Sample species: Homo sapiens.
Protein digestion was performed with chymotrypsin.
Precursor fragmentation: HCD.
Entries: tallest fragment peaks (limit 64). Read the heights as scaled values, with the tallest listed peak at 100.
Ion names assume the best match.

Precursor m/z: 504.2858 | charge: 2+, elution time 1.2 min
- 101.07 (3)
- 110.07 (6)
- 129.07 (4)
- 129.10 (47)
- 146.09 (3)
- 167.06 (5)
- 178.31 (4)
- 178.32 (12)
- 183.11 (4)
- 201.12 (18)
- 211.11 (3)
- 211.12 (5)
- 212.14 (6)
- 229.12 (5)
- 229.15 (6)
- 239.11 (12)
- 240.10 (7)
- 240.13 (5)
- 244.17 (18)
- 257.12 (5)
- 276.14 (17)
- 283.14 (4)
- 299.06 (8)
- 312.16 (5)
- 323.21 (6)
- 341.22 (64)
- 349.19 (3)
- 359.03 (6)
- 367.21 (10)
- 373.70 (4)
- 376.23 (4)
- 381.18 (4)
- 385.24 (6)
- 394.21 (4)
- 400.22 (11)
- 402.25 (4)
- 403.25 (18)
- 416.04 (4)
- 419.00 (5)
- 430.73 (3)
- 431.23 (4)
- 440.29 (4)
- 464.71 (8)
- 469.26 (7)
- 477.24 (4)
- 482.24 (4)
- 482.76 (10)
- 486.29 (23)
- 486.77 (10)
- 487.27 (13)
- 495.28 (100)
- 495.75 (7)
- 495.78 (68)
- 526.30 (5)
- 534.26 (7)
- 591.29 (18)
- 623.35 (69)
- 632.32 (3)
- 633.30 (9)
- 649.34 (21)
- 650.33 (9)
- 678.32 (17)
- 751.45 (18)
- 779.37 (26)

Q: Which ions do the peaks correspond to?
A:
parent-H2O 2+	495.28
y6	623.35
parent-NH3 2+	495.78
y3	341.22
y1-H2O	129.10
b6-H2O	649.34
y2	244.17
y7	751.45
b2-H2O	239.11
b3-H2O	367.21
b6-NH3	650.33
b2-NH3	240.10
y3-H2O	323.21
y5	526.30
b2	257.12
PGQ internal	283.14
b7-H2O 2+	373.70
b8 2+	431.23
y7 2+	376.23
PGQPP internal	477.24
a1	101.07

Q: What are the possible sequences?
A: QQKPGQPPK, probability 99%

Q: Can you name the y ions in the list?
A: y2, y3, y5, y6 and y7.